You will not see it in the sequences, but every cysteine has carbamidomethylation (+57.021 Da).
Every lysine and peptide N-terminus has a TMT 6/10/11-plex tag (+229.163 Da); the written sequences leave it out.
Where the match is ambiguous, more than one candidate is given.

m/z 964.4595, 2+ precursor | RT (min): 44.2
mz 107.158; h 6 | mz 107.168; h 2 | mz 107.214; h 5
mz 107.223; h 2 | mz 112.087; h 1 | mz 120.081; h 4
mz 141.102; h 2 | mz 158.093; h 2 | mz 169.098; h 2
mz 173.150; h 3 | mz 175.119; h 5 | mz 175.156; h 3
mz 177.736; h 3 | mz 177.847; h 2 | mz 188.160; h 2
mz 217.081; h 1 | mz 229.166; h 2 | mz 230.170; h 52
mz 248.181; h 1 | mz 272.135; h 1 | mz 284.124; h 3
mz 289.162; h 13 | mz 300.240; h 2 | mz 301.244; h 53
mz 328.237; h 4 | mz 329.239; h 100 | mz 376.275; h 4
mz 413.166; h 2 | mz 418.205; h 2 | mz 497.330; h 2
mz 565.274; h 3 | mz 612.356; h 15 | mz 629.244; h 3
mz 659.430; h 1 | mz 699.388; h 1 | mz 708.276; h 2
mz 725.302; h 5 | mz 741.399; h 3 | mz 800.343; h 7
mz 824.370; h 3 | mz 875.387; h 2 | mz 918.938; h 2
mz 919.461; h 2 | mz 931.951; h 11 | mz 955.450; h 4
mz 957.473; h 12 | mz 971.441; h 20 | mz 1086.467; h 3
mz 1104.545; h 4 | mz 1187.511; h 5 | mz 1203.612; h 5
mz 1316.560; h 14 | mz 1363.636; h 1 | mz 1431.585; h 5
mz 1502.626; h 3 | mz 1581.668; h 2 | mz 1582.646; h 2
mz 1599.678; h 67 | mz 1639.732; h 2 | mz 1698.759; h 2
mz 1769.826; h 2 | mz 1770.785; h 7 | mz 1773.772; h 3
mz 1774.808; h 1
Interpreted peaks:
175.119: y1+ +R
289.162: y3+ +GG
418.205: y4+ +E
565.274: y5+ +F
725.302: y6+ +C
824.370: y7+ +V
971.441: y8+ +F
1086.467: y9+ +D
1187.511: y10+ +T
1316.560: y11+ +E
1431.585: y12+ +D
1502.626: y13+ +A
1599.678: y14+ +P
800.343: y14++
329.239: b1+ +V
497.330: b3+ +PA
612.356: b4+ +D
741.399: b5+ +E
957.473: b7+ +TD
1104.545: b8+ +F
1203.612: b9+ +V
1363.636: b10+ +C
158.093: y1-NH3+
272.135: y3-NH3+
708.276: y6-NH3+
1581.668: y14-H2O+
1582.646: y14-NH3+
301.244: a1+
955.450: p-H2O++
141.102: internal PA-CO
169.098: internal PA
217.081: internal TD
284.124: internal PAD
413.166: internal PADE
629.244: internal PADETD
112.087: R-NH3 immonium
120.081: F immonium
230.170: tag ion
Interpretation: VPADETDFVCFEGGR
Reliability: 0.99
Other possibilities: -
Mods: only the fixed ones; Formula: C81[13C]4H127N20[15N]O28S; Mass error: +3.1 ppm; Bonds covered: 13 of 14; Neutral mass: 1926.904 Da

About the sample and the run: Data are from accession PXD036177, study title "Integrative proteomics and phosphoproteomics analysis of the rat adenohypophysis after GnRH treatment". Source species: Rattus norvegicus. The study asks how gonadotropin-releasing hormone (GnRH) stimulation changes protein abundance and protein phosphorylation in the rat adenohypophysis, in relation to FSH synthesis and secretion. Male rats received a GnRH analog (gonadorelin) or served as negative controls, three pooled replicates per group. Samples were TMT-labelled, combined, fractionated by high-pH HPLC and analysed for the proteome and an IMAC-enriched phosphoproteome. Experimental condition: material: adenohypophysis; multiplexed conditions: negative control and GnRH (gonadorelin) treated. Digestion enzyme: trypsin. Fragment spectra were generated by HCD and measured on Q Exactive HF.